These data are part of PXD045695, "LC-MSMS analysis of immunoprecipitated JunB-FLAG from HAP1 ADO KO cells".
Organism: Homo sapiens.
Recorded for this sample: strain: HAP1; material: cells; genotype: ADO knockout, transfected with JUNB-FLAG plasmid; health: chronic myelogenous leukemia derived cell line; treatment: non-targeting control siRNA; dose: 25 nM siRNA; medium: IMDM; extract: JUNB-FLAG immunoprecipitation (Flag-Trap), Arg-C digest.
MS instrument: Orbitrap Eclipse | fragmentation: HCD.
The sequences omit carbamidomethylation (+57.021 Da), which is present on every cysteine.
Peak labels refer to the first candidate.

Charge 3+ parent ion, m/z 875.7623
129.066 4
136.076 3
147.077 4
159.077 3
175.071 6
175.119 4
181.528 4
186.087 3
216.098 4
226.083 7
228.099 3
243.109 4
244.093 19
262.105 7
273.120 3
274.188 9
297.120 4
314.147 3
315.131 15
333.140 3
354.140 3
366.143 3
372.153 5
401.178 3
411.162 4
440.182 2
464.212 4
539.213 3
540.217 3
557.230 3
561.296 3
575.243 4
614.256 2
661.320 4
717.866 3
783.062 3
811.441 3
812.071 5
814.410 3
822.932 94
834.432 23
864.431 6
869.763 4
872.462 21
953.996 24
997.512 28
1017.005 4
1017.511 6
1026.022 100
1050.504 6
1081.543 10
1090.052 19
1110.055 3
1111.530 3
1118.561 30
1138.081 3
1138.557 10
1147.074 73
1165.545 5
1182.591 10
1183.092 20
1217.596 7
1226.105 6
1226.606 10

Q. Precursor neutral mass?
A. Take the m/z, subtract 1.00728, multiply what remains by 3, and you get 2624.265 Da.

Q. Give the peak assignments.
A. 175.119 [y1 +R] | 274.188 [y2 +V] | 561.296 [y5 +ASE] | 834.432 [y8 +SSV] | 1050.504 [y10 +TD] | 1165.545 [y11 +D] | 661.320 [y12 2+ +R] | 717.866 [y13 2+ +L] | 822.932 [y15 2+ +PL] | 872.462 [y16 2+ +V] | 953.996 [y17 2+ +Y] | 997.512 [y18 2+ +S] | 1026.022 [y19 2+ +G] | 1090.052 [y20 2+ +Q] | 1118.561 [y21 2+ +G] | 1147.074 [y22 2+ +G] | 1182.591 [y23 2+ +A] | 175.071 [b2 +SS] | 262.105 [b3 +S] | 333.140 [b4 +A] | 575.243 [b7 +GGQ] | 814.410 [y15-NH3 2+] | 1017.511 [y19-NH3 2+] | 1081.543 [y20-NH3 2+] | 1110.055 [y21-NH3 2+] | 1138.081 [y22-H2O 2+] | 1138.557 [y22-NH3 2+] | 244.093 [b3-H2O] | 315.131 [b4-H2O] | 372.153 [b5-H2O] | 557.230 [b7-H2O] | 614.256 [b8-H2O] | 147.077 [a2] | 869.763 [p-H2O 3+] | 129.066 [int. AG] | 159.077 [int. SA] | 186.087 [int. GQ] | 216.098 [int. SAG] | 243.109 [int. GGQ] | 273.120 [int. QGS] | 314.147 [int. AGGQ] | 136.076 [immonium Y] | 1183.092 [y23 2+ isotope]

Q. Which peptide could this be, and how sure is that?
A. SSSAGGQGSYVPLLRDTDSSVASEVR [high]

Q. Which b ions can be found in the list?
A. b2, b3, b4 and b7.

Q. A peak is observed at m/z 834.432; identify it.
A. m/z 834.432 is identified as y8, representing the last 8 residues (SSVASEVR), charge 1+.

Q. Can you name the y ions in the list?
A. y1, y2, y5, y8, y10, y11, y12, y13, y15, y16, y17, y18, y19, y20, y21, y22 and y23.

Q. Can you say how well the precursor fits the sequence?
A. The calculated m/z is 875.7632, so the error is -1.0 ppm.